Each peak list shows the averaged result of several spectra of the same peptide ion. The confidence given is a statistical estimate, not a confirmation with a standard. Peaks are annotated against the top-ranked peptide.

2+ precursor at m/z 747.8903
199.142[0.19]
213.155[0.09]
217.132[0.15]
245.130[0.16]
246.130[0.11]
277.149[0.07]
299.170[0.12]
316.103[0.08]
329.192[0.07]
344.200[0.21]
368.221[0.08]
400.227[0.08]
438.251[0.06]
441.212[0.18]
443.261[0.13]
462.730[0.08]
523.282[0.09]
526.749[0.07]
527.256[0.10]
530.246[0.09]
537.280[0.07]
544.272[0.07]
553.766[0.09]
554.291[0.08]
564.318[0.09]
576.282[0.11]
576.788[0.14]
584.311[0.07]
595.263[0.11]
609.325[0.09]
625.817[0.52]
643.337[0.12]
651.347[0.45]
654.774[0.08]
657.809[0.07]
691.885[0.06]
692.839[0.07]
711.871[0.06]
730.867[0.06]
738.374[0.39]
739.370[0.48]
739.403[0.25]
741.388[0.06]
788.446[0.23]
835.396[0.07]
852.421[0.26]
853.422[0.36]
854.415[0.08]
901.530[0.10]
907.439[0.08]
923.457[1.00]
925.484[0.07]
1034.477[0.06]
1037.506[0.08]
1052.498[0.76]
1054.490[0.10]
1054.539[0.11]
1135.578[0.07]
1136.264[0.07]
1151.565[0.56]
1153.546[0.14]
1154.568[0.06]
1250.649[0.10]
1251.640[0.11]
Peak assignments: 199.142 -> int(VV) | 217.132 -> a2 | 245.130 -> b2 | 344.200 -> b3 | 441.212 -> y3 | 443.261 -> b4 | 526.749 -> y9(2+) | 537.280 -> y4-NH3 | 554.291 -> y4 | 576.282 -> y10(2+) | 576.788 -> y10(2+) 13C | 625.817 -> y11(2+) | 643.337 -> b6 | 651.347 -> y5 | 738.374 -> y6 | 739.370 -> precursor-NH3(2+) | 835.396 -> y7-NH3 | 852.421 -> y7 | 923.457 -> y8 | 1034.477 -> y9-H2O | 1037.506 -> b10-NH3 | 1052.498 -> y9 | 1054.539 -> b10 | 1151.565 -> y10 | 1250.649 -> y11 | 1251.640 -> y11 13C
Interpretation: LMVVEANSPLHER (99%)
Molecular formula: C64H107N19O20S
Calculated mass: 1493.7660 Da
Share of listed intensity explained: 64%
Cleavages seen: 9 of 12
Order not shown by the fragments: L1-M2, H11-R13

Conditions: The sample under study is from Zea mays. The technique used to fragment the peptides was CID.